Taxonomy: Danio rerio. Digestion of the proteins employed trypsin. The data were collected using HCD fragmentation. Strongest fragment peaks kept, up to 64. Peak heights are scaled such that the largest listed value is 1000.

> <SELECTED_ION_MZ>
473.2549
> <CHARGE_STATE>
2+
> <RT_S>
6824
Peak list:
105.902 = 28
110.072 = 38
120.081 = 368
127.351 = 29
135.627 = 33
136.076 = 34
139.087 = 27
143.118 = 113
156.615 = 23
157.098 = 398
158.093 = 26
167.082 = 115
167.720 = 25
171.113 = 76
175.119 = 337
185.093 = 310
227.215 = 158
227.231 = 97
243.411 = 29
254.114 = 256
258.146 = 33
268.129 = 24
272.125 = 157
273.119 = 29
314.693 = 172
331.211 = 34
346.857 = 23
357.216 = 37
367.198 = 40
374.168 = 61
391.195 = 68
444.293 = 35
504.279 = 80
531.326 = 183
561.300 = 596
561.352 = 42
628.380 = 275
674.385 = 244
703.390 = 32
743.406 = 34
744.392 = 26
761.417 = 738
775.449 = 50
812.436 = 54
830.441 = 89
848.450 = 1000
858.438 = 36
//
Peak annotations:
175.119 → y1 +R
391.195 → y3 +TD
504.279 → y4 +I
561.300 → y5 +G
674.385 → y6 +L
761.417 → y7 +S
848.450 → y8 +S
185.093 → b2 +PS
272.125 → b3 +S
158.093 → y1-NH3
273.119 → y2-NH3
374.168 → y3-NH3
743.406 → y7-H2O
744.392 → y7-NH3
830.441 → y8-H2O
167.082 → b2-H2O
254.114 → b3-H2O
367.198 → b4-H2O
157.098 → a2
143.118 → int(LG-CO)
171.113 → int(LG)
258.146 → int(SLG)
Top candidate: PSSLGITDR
Est. probability: 99%
Calculated mass: 944.4927 Da | Mass error: +2.7 ppm | Matched intensity: 72% | Cleavages seen: 7 of 8 | Protein: Protein angel homolog 1 (angel1, A0A8M9Q6S3) | Termini: one end was not made by the enzyme | Residues whose order the peaks leave open: T7-D8